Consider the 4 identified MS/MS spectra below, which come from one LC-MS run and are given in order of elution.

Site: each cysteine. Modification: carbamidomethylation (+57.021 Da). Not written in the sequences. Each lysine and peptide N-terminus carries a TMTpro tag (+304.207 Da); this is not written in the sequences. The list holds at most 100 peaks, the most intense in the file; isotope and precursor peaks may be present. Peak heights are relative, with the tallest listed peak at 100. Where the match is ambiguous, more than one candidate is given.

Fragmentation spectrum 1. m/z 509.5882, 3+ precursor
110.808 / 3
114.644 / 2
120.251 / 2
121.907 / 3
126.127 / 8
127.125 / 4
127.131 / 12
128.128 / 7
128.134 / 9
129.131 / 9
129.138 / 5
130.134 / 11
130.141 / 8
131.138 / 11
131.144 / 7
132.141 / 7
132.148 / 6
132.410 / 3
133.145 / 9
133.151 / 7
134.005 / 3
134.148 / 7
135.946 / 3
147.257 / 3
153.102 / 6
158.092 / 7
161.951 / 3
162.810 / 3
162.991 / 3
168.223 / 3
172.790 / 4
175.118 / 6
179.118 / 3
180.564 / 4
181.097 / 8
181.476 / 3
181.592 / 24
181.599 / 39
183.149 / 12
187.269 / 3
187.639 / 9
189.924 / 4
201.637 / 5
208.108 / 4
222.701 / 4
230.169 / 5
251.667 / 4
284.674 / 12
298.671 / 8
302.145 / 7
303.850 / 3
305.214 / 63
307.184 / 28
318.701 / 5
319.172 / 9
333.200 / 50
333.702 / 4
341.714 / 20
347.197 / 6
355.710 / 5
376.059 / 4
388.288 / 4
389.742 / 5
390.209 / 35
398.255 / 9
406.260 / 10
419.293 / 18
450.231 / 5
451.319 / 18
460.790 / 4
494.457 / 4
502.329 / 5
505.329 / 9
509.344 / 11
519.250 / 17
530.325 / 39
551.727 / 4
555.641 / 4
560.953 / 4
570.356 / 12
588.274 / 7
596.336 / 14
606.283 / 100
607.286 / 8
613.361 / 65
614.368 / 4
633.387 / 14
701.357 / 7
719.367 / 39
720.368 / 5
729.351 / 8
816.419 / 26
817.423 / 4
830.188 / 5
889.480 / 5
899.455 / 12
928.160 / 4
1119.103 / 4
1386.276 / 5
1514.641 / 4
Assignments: 175.12 = y1 +R, 319.17 = y3 +SG, 390.21 = y4 +A, 519.25 = y5 +E, 606.28 = y6 +S, 719.37 = y7 +L, 816.42 = y8 +P, 530.33 = b2 +PQ, 158.09 = y1-NH3, 302.15 = y3-NH3, 588.27 = y6-H2O, 701.36 = y7-H2O, 899.46 = y9-H3PO4, 450.23 = y9-H3PO4 2+, 613.36 = b3-H3PO4, 502.33 = a2, 305.21 = cleaved tag, 126.13 = reporter, 127.13 = reporter, 127.13 = reporter, 128.13 = reporter, 128.13 = reporter, 129.13 = reporter, 129.14 = reporter, 130.13 = reporter, 130.14 = reporter, 131.14 = reporter, 131.14 = reporter, 132.14 = reporter, 132.15 = reporter, 133.15 = reporter, 133.15 = reporter, 134.15 = reporter, 607.29 = y6 M+1, 614.37 = b3-H3PO4 M+1, 720.37 = y7 M+1, 817.42 = y8 M+1
First choice: PQT[+79.9663]PLSEASGR
Match probability: 0.99
Other candidates: none close

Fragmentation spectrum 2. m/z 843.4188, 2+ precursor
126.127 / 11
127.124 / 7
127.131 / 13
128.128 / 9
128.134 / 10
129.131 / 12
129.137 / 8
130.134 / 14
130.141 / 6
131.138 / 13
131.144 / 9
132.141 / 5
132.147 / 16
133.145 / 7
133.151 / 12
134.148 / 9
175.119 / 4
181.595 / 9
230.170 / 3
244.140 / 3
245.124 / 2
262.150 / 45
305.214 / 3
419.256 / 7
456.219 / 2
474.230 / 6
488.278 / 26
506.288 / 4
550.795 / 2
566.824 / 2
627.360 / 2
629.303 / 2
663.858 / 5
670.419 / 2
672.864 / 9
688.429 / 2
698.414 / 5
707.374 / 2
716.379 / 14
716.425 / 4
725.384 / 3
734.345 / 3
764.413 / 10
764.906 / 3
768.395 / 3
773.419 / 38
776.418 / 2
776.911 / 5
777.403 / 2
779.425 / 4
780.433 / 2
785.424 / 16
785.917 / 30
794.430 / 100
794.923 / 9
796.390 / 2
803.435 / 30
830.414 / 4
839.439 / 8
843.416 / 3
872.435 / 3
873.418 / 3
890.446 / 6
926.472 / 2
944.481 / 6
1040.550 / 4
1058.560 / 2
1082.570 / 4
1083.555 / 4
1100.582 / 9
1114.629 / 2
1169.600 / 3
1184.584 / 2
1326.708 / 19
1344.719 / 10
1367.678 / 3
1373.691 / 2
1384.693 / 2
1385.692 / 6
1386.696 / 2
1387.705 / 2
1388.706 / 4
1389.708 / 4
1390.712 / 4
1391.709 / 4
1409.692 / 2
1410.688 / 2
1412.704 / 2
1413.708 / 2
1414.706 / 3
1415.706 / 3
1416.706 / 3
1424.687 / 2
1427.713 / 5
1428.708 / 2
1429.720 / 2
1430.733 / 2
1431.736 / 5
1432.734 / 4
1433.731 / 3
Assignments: 175.12 = y1 +R, 262.15 = y2 +S, 474.23 = y4 +PD, 890.45 = y7 +PYR, 1100.58 = y9 +PL, 550.80 = y9 2+, 419.26 = b1 +N, 796.39 = b4 +S[+79.9663]PL, 1424.69 = b9, 244.14 = y2-H2O, 245.12 = y2-NH3, 456.22 = y4-H2O, 872.44 = y7-H2O, 873.42 = y7-NH3, 1082.57 = y9-H2O, 1083.56 = y9-NH3, 1169.60 = y10-H3PO4, 488.28 = b2-H3PO4, 698.41 = b4-H3PO4, 1114.63 = b7-H3PO4, 1326.71 = b9-H3PO4, 663.86 = b9-H3PO4 2+, 707.37 = b10-H3PO4 2+, 768.40 = a4, 794.43 = parent-H3PO4 2+, 843.42 = parent 2+, 627.36 = internal-PLPYR, 629.30 = internal-PYRPD, 305.21 = cleaved tag, 126.13 = reporter, 127.12 = reporter, 127.13 = reporter, 128.13 = reporter, 128.13 = reporter, 129.13 = reporter, 129.14 = reporter, 130.13 = reporter, 130.14 = reporter, 131.14 = reporter, 131.14 = reporter, 132.14 = reporter, 132.15 = reporter, 133.15 = reporter, 133.15 = reporter, 134.15 = reporter
First choice: NS[+79.9663]PLPYRPDSR
Match probability: 0.99
Other candidates: none close

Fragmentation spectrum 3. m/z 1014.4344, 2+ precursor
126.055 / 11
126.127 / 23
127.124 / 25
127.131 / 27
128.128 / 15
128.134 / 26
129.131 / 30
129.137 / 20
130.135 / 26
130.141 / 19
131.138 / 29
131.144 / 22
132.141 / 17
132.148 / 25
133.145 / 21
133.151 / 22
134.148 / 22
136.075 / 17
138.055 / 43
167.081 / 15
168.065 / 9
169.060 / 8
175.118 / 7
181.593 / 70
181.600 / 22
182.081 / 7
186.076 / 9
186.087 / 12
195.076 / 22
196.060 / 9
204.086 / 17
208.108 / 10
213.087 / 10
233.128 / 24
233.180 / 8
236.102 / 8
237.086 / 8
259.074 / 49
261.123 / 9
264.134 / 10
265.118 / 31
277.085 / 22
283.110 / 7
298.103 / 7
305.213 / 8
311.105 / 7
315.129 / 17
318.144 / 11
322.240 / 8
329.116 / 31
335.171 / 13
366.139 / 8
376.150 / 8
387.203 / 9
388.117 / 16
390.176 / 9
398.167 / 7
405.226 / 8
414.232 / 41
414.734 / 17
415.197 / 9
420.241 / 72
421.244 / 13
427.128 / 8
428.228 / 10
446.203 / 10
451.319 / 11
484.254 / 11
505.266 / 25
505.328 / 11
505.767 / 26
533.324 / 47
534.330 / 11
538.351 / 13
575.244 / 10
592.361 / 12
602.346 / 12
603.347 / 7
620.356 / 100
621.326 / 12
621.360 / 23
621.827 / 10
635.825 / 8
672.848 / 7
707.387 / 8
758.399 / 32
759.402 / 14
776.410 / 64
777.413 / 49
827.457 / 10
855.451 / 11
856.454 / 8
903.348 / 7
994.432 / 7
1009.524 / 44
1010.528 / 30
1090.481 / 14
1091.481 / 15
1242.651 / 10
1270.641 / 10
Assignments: 182.08 = y1 +Y, 329.12 = y2 +M[+15.9949], 903.35 = y7, 420.24 = b1 +D, 533.32 = b2 +L, 620.36 = b3 +S, 707.39 = b4 +S, 265.12 = y2-CH4SO, 311.11 = y2-H2O, 1090.48 = y10-CH4SO, 602.35 = b3-H2O, 776.41 = b5-H3PO4, 505.33 = a2, 592.36 = a3, 315.13 = internal-GQE, 318.14 = internal-GPY, 415.20 = internal-PGPY, 446.20 = internal-PYGQ, 575.24 = internal-PYGQE, 136.08 = immonium Y, 305.21 = cleaved tag, 126.13 = reporter, 127.12 = reporter, 127.13 = reporter, 128.13 = reporter, 128.13 = reporter, 129.13 = reporter, 129.14 = reporter, 130.14 = reporter, 130.14 = reporter, 131.14 = reporter, 131.14 = reporter, 132.14 = reporter, 132.15 = reporter, 133.15 = reporter, 133.15 = reporter, 134.15 = reporter, 421.24 = b1 M+1, 534.33 = b2 M+1, 603.35 = b3-H2O M+1, 621.36 = b3 M+1, 777.41 = b5-H3PO4 M+1, 1091.48 = y10-CH4SO M+1
First choice: DLSSS[+79.9663]PPGPYGQEM[+15.9949]Y
Match probability: 0.98
Other candidates: none close

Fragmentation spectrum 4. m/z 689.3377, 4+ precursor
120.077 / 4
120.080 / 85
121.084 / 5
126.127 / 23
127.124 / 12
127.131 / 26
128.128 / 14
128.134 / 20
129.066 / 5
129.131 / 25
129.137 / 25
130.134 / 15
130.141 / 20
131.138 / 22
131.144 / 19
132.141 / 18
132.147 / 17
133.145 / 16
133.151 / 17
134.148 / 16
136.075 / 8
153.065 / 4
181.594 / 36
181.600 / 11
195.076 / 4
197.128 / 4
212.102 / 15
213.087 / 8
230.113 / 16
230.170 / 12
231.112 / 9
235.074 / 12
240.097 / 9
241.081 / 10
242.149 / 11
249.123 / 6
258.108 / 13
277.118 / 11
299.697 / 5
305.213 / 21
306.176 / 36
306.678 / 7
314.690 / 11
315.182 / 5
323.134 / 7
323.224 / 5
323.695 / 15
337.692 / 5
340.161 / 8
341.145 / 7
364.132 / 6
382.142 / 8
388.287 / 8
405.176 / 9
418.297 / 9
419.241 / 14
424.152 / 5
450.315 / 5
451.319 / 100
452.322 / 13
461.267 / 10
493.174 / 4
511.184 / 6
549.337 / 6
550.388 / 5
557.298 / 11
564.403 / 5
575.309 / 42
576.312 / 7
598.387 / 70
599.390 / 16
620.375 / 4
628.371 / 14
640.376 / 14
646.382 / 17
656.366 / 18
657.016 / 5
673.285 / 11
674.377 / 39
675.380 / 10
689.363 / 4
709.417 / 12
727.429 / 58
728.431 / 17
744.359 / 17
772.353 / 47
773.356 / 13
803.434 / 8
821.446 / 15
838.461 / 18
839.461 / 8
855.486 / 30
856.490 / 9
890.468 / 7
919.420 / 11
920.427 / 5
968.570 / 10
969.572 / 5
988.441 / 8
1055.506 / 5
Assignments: 451.32 = y1 +K, 598.39 = y2 +F, 299.70 = y2 2+, 727.43 = y3 +E, 855.49 = y4 +Q, 968.57 = y5 +I, 673.29 = b3 +SS[+79.9663]N, 772.35 = b4 +V, 919.42 = b5 +F, 709.42 = y3-H2O, 838.46 = y4-NH3, 419.24 = y4-H2O 2+, 461.27 = b2-H3PO4, 575.31 = b3-H3PO4, 674.38 = b4-H3PO4, 821.45 = b5-H3PO4, 988.44 = b6-H2O, 1055.51 = b7-H3PO4, 744.36 = a4, 212.10 = internal-QT-H2O, 230.11 = internal-QT, 235.07 = internal-SM[+15.9949], 240.10 = internal-EQ-H2O, 242.15 = internal-QI, 249.12 = internal-FE-CO, 258.11 = internal-EQ, 277.12 = internal-FE, 364.13 = internal-FSM[+15.9949]-H2O, 382.14 = internal-FSM[+15.9949], 405.18 = internal-FEQ, 424.15 = internal-M[+15.9949]FE, 511.18 = internal-SM[+15.9949]FE, 120.08 = immonium F, 305.21 = cleaved tag, 126.13 = reporter, 127.12 = reporter, 127.13 = reporter, 128.13 = reporter, 128.13 = reporter, 129.13 = reporter, 129.14 = reporter, 130.13 = reporter, 130.14 = reporter, 131.14 = reporter, 131.14 = reporter, 132.14 = reporter, 132.15 = reporter, 133.15 = reporter, 133.15 = reporter, 134.15 = reporter, 121.08 = immonium F M+1, 452.32 = y1 M+1, 576.31 = b3-H3PO4 M+1, 599.39 = y2 M+1, 675.38 = b4-H3PO4 M+1, 728.43 = y3 M+1, 773.36 = b4 M+1, 839.46 = y4-NH3 M+1, 856.49 = y4 M+1, 920.43 = b5 M+1, 969.57 = y5 M+1
First choice: SS[+79.9663]NVFSM[+15.9949]FEQTQIQEFK
Match probability: 0.98
Other candidates: none close

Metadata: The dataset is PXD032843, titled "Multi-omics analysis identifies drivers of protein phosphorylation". The sample originates from Mus musculus. Urea lysis, reduction/alkylation, Lys-C/trypsin digestion, TMT16plex (heart, kidney) or TMT11plex (liver) labelling with pooled reference channel, Fe-NTA phosphopeptide enrichment; nanoLC on Orbitrap Eclipse/Lumos, SPS-MS3, FAIMS. Experimental condition: strain: Collaborative Cross strains (mixed in multiplex); material: heart; treatment: fasted 6 hours; extract: Fe-NTA phosphopeptide enrichment; multiplexed samples: male and female mice of 58 Collaborative Cross strains plus pooled reference. Cleaved with trypsin. The technique used to fragment the peptides was HCD.